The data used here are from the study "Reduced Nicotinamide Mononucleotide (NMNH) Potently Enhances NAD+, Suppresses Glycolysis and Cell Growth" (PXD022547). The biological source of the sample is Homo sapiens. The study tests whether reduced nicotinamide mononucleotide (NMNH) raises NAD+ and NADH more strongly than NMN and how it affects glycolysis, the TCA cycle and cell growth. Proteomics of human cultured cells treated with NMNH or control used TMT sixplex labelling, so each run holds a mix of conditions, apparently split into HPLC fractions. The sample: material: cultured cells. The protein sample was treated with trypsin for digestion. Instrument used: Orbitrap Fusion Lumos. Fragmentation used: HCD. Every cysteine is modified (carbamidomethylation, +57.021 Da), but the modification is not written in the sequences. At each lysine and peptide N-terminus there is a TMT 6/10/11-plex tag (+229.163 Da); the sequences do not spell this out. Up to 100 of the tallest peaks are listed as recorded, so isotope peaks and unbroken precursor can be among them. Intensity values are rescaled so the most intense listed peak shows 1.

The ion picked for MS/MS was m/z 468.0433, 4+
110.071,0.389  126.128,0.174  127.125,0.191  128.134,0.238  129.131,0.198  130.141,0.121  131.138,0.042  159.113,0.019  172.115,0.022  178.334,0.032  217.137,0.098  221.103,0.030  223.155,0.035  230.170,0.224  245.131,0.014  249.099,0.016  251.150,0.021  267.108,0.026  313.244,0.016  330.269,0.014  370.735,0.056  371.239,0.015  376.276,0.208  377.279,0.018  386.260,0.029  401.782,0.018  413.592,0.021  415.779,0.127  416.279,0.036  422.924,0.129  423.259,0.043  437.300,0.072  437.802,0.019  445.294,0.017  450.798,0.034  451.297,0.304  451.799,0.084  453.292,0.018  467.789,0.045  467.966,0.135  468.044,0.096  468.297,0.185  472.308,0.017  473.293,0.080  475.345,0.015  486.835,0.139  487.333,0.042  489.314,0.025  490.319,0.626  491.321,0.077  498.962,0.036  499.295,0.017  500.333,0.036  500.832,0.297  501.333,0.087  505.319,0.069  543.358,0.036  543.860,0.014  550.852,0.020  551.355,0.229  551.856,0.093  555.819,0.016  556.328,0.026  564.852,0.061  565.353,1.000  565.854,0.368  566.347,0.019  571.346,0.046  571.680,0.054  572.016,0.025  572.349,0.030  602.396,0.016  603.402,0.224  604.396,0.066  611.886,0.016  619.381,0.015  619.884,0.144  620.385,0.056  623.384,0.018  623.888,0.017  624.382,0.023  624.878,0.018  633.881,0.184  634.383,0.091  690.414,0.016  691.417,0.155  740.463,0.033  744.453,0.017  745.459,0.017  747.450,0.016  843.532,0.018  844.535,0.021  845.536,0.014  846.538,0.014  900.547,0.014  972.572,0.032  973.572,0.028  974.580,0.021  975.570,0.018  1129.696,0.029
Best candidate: GVSKAVEHINK
Probability correct: 99%
Mods: only the fixed ones | Molecular formula: C75[13C]12H148N19[15N]3O22 | Theoretical neutral mass: 1868.1452 Da | Mass error: -0.6 ppm | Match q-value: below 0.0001 | From protein: Alpha-enolase (ENO1, P06733) | Protein positions: 61-71 | Taxon: Homo sapiens
Fragment matches: 110.071 is imm. H, 126.128 is tag reporter, 127.125 is tag reporter, 128.134 is tag reporter, 129.131 is tag reporter, 130.141 is tag reporter, 131.138 is tag reporter, 223.155 is internal HI-CO, 230.170 is tag ion, 249.099 is internal EH-H2O, 251.150 is internal HI, 267.108 is internal EH, 370.735 is y4++, 371.239 is y4++ M+1, 376.276 is y1, 377.279 is y1 M+1, 386.260 is b2, 415.779 is b4++, 416.279 is b4++ M+1, 422.924 is b8+++, 423.259 is b8+++ M+1, 445.294 is a3, 451.297 is b5++, 451.799 is b5++ M+1, 468.044 is precursor++++, 468.297 is precursor++++ M+1, 472.308 is y2-H2O, 473.293 is b3, 490.319 is y2, 491.321 is y2 M+1, 500.832 is b6++, 501.333 is b6++ M+1, 565.353 is b7++, 565.854 is b7++ M+1, 603.402 is y3, 633.881 is b8++, 634.383 is b8++ M+1, 740.463 is y4, 747.450 is b10++, 1129.696 is b7